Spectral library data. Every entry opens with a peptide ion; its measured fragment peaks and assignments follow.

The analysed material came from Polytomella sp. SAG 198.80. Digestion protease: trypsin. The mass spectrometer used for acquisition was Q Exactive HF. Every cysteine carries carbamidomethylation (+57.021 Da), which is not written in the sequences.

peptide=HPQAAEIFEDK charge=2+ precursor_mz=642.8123
(235.119, 11) b2
(262.140, 11) y2
(345.168, 17) b3-H2O
(399.151, 12)
(497.234, 11) PQAAE internal
(505.239, 9)
(538.252, 17) y4
(574.285, 11) y10²⁺
(614.355, 11)
(616.283, 11) b6-H2O
(618.316, 9)
(622.333, 21)
(633.808, 10) prec-H2O²⁺
(634.300, 22) b6
(651.333, 11) y5
(705.364, 18)
(719.368, 26)
(729.368, 22) b7-H2O
(747.379, 19) b7
(769.366, 11)
(774.385, 10)
(792.398, 100)
(805.419, 45)
(822.418, 11)
(832.421, 16)
(850.417, 34)
(856.397, 44)
(876.435, 16) b8-H2O
(886.433, 9)
(905.483, 39)
(922.451, 37) y8
(934.457, 9)
(969.477, 11)
(976.494, 18)
(1005.486, 25) b9-H2O
(1033.483, 16) y9-NH3
(1050.502, 12) y9
(1070.529, 11)
(1081.474, 9)
(1147.561, 29) y10
P(correct): 99%